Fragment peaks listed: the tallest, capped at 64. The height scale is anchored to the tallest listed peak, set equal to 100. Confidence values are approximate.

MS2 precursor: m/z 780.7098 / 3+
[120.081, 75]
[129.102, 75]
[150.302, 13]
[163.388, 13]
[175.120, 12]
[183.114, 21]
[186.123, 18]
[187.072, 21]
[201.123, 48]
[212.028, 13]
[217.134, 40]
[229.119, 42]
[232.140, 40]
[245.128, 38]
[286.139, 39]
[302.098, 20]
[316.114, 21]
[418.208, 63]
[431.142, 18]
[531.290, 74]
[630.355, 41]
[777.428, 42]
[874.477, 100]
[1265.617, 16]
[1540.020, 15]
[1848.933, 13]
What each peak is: 175.120 -> y1 +R, 232.140 -> y2 +G, 418.208 -> y4 +GE, 531.290 -> y5 +L, 630.355 -> y6 +V, 777.428 -> y7 +F, 874.477 -> y8 +P, 1265.617 -> y11 +EDF, 229.119 -> b2 +ID, 286.139 -> b3 +G, 201.123 -> a2, 186.123 -> internal GK, 187.072 -> internal GE, 217.134 -> internal FP-28, 245.128 -> internal FP, 302.098 -> internal DGE, 316.114 -> internal GEE, 431.142 -> internal DGEE, 120.081 -> F immonium
Potential peptides:
1) IDGEEFAGGKAEDFPFVLGEGR, probability 90%
Modifications: none
Chemical formula: C105H154N26O35
Calculated mass: 2339.1070 Da
Mass error: +0.2 ppm
Intensity explained: 83%
Cleavages seen: 10 of 21
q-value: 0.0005
Measured neutral mass: 2339.108 Da

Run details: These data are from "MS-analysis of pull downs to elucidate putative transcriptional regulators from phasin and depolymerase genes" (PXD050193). The sample comes from Cupriavidus necator H16. Experimental condition: strain: Re2058/pCB113 (derived from H16); material: promoter pull-down eluate from crude protein extract; medium: mineral salts medium with canola oil and urea; treatment: promoter DNA pull-down. The enzyme used for digestion was trypsin. The instrument in this experiment was Q Exactive HF. Processing: isotope clusters collapsed and converted to charge 1; other peaks left as measured.